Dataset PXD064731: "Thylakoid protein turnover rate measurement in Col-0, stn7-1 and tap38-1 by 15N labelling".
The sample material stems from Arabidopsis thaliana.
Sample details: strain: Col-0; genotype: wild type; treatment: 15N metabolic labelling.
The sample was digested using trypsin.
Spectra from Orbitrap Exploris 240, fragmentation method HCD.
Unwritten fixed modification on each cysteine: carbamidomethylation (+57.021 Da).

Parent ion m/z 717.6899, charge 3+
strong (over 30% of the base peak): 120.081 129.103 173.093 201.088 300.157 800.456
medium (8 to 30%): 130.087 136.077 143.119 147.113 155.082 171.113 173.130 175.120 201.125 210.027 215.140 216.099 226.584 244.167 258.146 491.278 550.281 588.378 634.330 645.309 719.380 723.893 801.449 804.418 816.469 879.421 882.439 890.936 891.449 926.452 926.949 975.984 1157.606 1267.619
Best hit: AEVASSGASSFDELPDALKEK (0.90)
Explained intensity: 59% | Bonds covered: 7 of 20 | Observed mass: 2150.048 Da | Stretches of unproven order: A1-E2, S5-F11, D12-L14, P15-D16, A17-E20
Interpreted peaks:
120.081 → imm(F)
129.103 → y1-18
130.087 → y1-17
143.119 → int(VA-28)
147.113 → y1
171.113 → int(VA)
173.093 → a2
201.088 → b2
216.099 → int(SGA)
258.146 → y2-18
300.157 → b3
588.378 → y5
800.456 → y7
890.936 → y17^2+
926.452 → y18^2+
926.949 → y18^2+ iso1
975.984 → y19^2+
1157.606 → y10